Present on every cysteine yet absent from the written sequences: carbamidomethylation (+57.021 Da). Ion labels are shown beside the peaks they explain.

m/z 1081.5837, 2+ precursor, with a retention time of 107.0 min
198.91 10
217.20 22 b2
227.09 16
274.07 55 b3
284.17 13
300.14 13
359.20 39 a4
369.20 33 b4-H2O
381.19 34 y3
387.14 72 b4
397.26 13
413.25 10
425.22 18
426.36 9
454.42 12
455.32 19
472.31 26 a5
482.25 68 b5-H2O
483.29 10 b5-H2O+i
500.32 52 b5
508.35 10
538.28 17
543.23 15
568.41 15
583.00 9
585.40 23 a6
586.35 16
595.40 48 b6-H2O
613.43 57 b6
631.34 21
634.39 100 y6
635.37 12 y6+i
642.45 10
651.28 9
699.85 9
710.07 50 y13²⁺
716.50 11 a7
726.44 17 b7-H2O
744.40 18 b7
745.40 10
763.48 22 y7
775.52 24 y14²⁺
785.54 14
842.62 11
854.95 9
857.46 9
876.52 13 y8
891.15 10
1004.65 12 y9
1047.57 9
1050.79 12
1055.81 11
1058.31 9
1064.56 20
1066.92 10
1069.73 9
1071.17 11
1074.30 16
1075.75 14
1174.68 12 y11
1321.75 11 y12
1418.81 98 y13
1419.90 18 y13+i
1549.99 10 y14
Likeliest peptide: SEGLILMPFGLQIEPGVSFK
How sure: 99%
Modifications: none
Elemental formula: C101H160N22O28S
Explained intensity: 68%
Bonds covered: 13 of 19
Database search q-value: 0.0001
Neutral mass: 2161.153 Da

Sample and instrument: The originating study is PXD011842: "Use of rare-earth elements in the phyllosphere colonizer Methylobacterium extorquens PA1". The sample material stems from Methylorubrum extorquens PA1. Sample details: strain: PA1; material: bacterial cells. Digestion of the proteins employed trypsin. Mass spectrometer Orbitrap Fusion, fragmentation HCD. Low-resolution MS/MS; allow 0.5 m/z on fragment masses.